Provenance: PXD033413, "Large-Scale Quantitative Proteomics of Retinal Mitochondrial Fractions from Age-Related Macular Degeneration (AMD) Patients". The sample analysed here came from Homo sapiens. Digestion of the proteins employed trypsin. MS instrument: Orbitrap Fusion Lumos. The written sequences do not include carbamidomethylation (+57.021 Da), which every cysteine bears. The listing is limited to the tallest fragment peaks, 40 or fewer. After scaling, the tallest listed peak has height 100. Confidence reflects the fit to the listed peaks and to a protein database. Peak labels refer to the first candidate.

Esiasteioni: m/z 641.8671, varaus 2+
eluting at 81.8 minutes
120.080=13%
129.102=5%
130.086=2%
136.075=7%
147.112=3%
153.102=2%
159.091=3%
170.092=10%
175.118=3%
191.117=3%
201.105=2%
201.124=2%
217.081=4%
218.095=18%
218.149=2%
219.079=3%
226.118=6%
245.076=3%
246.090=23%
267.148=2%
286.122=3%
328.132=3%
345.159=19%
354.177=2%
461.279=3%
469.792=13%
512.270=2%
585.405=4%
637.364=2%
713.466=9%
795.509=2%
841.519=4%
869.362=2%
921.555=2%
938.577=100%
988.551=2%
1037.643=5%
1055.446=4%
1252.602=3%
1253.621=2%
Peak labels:
y5: 585.41
y6: 713.47
y7: 841.52
y8: 938.58
y8++: 469.79
y9: 1037.64
b2: 246.09
b3: 345.16
y8-NH3: 921.56
y8-NH3++: 461.28
b3-NH3: 328.13
a2: 218.10
internal-PQ: 226.12
internal-PQQ: 354.18
internal-PQQALV: 637.36
Plausible peptides: {"NMVPQQALVIR[+14.0157]": 0.35, "anything else": 0.65}
Neutral mass: 1281.720 Da